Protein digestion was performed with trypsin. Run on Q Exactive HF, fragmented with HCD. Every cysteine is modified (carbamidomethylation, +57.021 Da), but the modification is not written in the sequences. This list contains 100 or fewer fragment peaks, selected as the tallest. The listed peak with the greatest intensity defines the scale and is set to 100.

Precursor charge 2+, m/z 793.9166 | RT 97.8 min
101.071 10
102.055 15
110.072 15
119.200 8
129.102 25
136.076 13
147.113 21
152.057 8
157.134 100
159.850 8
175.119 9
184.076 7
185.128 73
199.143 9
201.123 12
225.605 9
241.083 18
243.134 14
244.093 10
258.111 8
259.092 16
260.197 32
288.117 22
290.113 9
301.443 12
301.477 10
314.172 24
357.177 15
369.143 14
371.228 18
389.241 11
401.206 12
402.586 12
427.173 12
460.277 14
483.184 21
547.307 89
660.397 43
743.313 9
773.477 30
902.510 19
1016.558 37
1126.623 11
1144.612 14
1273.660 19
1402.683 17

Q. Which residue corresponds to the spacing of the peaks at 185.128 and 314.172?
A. A residue mass of 129.043, that of glutamate (E), matches the observed gap of 129.044.

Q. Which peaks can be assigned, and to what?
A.
mz,ion
147.113,y1
260.197,y2
389.241,y3
460.277,y4
547.307,y5
660.397,y6
773.477,y7
902.510,y8
1016.558,y9
1144.612,y10
1273.660,y11
1402.683,y12
185.128,b2
314.172,b3
129.102,y1-18
371.228,y3-18
1126.623,y10-18
157.134,a2
201.123,LS internal
241.083,EE-18 internal
243.134,LE internal
244.093,NE internal
259.092,EE internal
288.117,SAE internal
357.177,NEL internal
401.206,LSAE internal
101.071,imm(Q)
102.055,imm(E)

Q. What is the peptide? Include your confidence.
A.
1) ALEEQNELLSAELK - 99%

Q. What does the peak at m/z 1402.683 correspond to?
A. Peak m/z 1402.683 -> y12: the last 12 residues (EEQNELLSAELK), charge 1+.

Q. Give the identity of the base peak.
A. m/z 157.134 is assigned as a2, that is, the first 2 residues (AL), charge 1+, minus CO.

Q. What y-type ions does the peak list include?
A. y1, y2, y3, y4, y5, y6, y7, y8, y9, y10, y11 and y12.

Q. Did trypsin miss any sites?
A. No, none.